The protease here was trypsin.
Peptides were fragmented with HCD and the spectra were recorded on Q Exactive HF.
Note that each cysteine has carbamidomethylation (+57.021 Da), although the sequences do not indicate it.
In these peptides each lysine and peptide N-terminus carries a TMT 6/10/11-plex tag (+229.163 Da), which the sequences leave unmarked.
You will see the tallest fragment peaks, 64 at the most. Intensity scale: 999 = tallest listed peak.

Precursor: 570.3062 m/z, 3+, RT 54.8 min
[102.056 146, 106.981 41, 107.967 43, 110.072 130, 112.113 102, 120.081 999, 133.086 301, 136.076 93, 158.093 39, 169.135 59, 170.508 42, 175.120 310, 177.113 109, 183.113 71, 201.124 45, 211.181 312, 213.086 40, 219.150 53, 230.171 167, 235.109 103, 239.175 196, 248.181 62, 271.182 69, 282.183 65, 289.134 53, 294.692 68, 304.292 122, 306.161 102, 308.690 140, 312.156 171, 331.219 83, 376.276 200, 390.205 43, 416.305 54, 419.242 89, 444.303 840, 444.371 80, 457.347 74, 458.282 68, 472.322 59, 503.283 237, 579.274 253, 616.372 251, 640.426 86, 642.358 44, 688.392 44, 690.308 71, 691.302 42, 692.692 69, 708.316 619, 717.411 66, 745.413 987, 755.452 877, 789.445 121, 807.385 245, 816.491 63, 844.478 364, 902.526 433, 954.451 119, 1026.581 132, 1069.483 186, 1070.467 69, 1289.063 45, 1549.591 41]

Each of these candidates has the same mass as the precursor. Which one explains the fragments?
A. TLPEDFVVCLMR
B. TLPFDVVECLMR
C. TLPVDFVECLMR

(C)
Count of matched b and y ions: 6 for A, 9 for B and 13 for C.

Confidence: 99%
Fragment matches:
mz,ion
102.056,imm(E)
120.081,imm(F)
158.093,y1-NH3
175.120,y1
230.171,cleaved tag
289.134,y2-NH3
306.161,y2
312.156,int(PVD)
331.219,b1
416.305,a2
419.242,y3
444.303,b2
579.274,y4
640.426,b4
690.308,y5-H2O
691.302,y5-NH3
708.316,y5
755.452,b5
807.385,y6
902.526,b6
954.451,y7
1069.483,y8